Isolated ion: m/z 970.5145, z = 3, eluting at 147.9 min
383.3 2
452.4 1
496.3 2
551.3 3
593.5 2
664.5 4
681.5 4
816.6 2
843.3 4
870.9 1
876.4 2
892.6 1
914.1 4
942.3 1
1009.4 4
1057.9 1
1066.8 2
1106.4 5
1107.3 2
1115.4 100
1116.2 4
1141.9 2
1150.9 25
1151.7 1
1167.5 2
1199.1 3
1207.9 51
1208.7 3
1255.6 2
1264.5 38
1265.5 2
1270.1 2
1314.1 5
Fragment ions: {"1115.4": "y21^2", "1150.9": "y22^2 +A", "1207.9": "y23^2 +N", "1264.5": "y24^2 +I", "843.3": "y24^3", "1314.1": "y25^2 +V", "914.1": "y26^3 +L", "496.3": "b5", "681.5": "b7 +NA", "593.5": "b6-17", "664.5": "b7-17"}
Likeliest peptide: GILVINAPDGNTISATEHTLAMLLSMAR
Probability: 0.90
Elemental formula: C125H213N35O40S2 | Mass error: +2.3 ppm | Share of listed intensity explained: 84% | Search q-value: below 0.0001 | Source protein: D-3-phosphoglycerate dehydrogenase (serA, A0A0H3KDB7) | Taxon: Staphylococcus aureus | Measured neutral mass: 2908.522 Da

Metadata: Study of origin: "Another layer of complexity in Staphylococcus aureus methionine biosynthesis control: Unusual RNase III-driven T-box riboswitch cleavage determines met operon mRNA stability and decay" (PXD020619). This one is from Staphylococcus aureus subsp. aureus str. Newman. Proteolysis was carried out with trypsin. Dissociation method: CID. Expect fragment mass errors of up to 0.5 m/z.